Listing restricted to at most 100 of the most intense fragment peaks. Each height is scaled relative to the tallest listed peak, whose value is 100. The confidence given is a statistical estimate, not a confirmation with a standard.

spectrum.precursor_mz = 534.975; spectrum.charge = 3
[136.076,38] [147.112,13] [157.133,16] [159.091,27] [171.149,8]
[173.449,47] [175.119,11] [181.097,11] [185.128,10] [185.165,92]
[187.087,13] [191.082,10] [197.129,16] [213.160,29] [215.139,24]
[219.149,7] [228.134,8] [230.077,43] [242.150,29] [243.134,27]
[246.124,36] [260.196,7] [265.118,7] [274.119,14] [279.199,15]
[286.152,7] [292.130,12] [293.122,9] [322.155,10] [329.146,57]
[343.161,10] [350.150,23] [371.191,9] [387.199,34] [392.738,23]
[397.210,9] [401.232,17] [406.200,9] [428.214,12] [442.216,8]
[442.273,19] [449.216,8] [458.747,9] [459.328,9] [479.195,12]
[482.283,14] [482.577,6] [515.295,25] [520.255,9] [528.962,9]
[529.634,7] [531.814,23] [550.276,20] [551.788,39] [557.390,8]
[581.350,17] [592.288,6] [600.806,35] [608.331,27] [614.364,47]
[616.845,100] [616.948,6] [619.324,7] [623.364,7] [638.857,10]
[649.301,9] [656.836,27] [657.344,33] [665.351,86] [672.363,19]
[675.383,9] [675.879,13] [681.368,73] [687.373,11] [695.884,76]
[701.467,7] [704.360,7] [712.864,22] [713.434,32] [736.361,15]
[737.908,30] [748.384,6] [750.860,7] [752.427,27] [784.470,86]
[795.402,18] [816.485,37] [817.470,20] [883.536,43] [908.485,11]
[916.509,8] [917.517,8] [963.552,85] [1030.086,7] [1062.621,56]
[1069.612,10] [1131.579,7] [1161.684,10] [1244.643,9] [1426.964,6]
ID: VLNDVVFDELKAIK
Est. probability: 99%
Formula: C74H123N17O22
Theoretical neutral mass: 1601.9029 Da
Explained intensity: 29%
Cleavages seen: 11 of 13
Stretches of unproven order: E9-L10, K11-A12
Identified fragments:
m/z 147.112: y1
m/z 185.165: a2
m/z 213.160: b2
m/z 260.196: y2
m/z 329.146: NDV internal
m/z 343.161: LND internal
m/z 428.214: NDVV internal
m/z 459.328: y4
m/z 482.283: y8^2+
m/z 528.962: precursor-H2O^3+
m/z 531.814: y9^2+
m/z 581.350: y10^2+
m/z 638.857: y11^2+
m/z 672.363: b12^2+
m/z 687.373: y12-NH3^2+
m/z 695.884: y12^2+
m/z 701.467: y6
m/z 752.427: y13^2+
m/z 816.485: y7
m/z 963.552: y8
m/z 1062.621: y9
m/z 1161.684: y10

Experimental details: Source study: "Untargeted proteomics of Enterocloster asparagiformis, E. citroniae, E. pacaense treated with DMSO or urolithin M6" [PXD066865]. Sample details: material: cell lysate; treatment: vehicle (DMSO); time: 4 h. The peptides come from proteins digested with trypsin. The instrument was Orbitrap Fusion.